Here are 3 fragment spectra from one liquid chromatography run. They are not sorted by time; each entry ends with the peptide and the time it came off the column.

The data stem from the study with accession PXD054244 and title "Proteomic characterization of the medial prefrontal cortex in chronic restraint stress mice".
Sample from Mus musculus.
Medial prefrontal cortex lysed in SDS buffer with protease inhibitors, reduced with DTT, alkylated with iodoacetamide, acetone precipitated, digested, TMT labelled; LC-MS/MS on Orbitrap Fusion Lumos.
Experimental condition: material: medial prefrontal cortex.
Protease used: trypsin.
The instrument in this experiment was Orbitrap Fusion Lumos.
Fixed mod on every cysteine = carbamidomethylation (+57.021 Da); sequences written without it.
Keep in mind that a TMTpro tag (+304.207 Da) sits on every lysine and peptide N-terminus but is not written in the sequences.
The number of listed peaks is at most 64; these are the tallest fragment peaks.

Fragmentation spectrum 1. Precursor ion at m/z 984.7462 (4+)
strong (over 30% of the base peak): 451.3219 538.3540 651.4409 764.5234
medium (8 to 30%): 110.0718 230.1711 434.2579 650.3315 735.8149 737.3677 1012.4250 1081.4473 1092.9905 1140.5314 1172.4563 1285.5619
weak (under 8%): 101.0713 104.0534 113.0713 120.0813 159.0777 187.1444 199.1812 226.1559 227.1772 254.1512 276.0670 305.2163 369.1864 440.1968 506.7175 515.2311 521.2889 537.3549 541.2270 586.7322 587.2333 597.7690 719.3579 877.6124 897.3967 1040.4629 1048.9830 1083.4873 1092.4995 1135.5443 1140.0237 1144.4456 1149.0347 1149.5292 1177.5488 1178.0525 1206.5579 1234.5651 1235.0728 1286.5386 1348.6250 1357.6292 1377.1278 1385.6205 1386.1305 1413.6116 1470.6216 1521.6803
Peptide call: ESESCDCLQGFQLTHSLGGGTGSGMGTLLISK
Match confidence: 99%
Alternative assignments: nothing close
Annotation: 451.3219 y1 +K; 538.3540 y2 +S; 651.4409 y3 +I; 764.5234 y4 +L; 877.6124 y5 +L; 434.2579 b1 +E; 521.2889 b2 +S; 650.3315 b3 +E; 737.3677 b4 +S; 897.3967 b5 +C; 1012.4250 b6 +D; 1172.4563 b7 +C; 1413.6116 b9 +LQ; 1470.6216 b10 +G; 1048.9830 b15^2+; 1092.4995 b16^2+ +S; 1149.0347 b17^2+ +L; 1177.5488 b18^2+ +G; 1234.5651 b20^2+ +GG; 1385.6205 b24^2+; 719.3579 b4-18; 1040.4629 b15-17^2+; 1083.4873 b16-18^2+; 1140.0237 b17-18^2+; 1140.5314 b17-17^2+; 1377.1278 b24-17^2+; 1521.6803 b27-17^2+; 159.0777 int. GT; 199.1812 int. LL-28; 227.1772 int. LL; 276.0670 int. CD; 101.0713 immonium Q; 104.0534 immonium M; 110.0718 immonium H; 120.0813 immonium F; 305.2163 tag ion; 1149.5292 b17^2+ iso1; 1178.0525 b18^2+ iso1; 1235.0728 b20^2+ iso1; 1386.1305 b24^2+ iso1
RT: 49.9 min

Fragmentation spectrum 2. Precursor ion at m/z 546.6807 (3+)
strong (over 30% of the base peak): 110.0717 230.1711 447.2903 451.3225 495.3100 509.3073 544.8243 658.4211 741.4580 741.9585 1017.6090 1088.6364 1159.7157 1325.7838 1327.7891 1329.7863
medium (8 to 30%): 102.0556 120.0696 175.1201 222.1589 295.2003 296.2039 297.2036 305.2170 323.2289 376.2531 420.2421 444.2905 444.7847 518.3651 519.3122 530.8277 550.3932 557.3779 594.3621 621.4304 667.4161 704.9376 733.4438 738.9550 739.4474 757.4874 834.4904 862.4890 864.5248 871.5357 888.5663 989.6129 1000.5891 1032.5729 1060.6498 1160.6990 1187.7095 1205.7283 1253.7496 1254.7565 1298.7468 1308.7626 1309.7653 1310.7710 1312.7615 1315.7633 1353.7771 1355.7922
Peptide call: RLTVNEAVK
Match confidence: 99%
Alternative assignments: nothing close
Annotation: 451.3225 y1 +K; 550.3932 y2 +V; 621.4304 y3 +A; 864.5248 y5 +NE; 888.5663 b5; 444.7847 b5^2+; 1017.6090 b6 +E; 509.3073 b6^2+; 1088.6364 b7 +A; 544.8243 b7^2+; 1187.7095 b8 +V; 594.3621 b8^2+; 733.4438 y4-17; 1159.7157 y8-18; 1160.6990 y8-17; 557.3779 b2-17; 658.4211 b3-17; 757.4874 b4-17; 871.5357 b5-17; 1000.5891 b6-17; 989.6129 a6; 1060.6498 a7; 102.0556 immonium E; 305.2170 tag ion
RT: 26.8 min

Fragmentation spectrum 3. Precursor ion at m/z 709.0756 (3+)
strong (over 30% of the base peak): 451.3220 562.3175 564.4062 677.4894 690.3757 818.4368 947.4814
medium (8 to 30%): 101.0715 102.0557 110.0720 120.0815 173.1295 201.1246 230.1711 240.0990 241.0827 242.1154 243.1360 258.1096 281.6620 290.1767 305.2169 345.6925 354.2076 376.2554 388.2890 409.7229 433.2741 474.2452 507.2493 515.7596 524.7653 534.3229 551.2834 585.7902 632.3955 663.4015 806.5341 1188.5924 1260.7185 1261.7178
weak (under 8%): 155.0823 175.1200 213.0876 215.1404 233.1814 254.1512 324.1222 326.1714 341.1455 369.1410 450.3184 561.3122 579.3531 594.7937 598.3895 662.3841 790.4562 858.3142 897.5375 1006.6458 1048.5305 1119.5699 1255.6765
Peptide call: AGEQQETASLELLK
Match confidence: 99%
Alternative assignments: nothing close
Annotation: 451.3220 y1 +K; 564.4062 y2 +L; 677.4894 y3 +L; 806.5341 y4 +E; 1006.6458 y6 +SL; 376.2554 b1 +A; 433.2741 b2 +G; 562.3175 b3 +E; 690.3757 b4 +Q; 818.4368 b5 +Q; 947.4814 b6 +E; 1048.5305 b7 +T; 1119.5699 b8 +A; 1188.5924 b9-18; 534.3229 a3; 662.3841 a4; 173.1295 int. SL-28; 201.1246 int. SL; 215.1404 int. LE-28; 240.0990 int. EQ-18; 243.1360 int. LE; 258.1096 int. EQ; 101.0715 immonium Q; 102.0557 immonium E; 305.2169 tag ion
RT: 42.8 min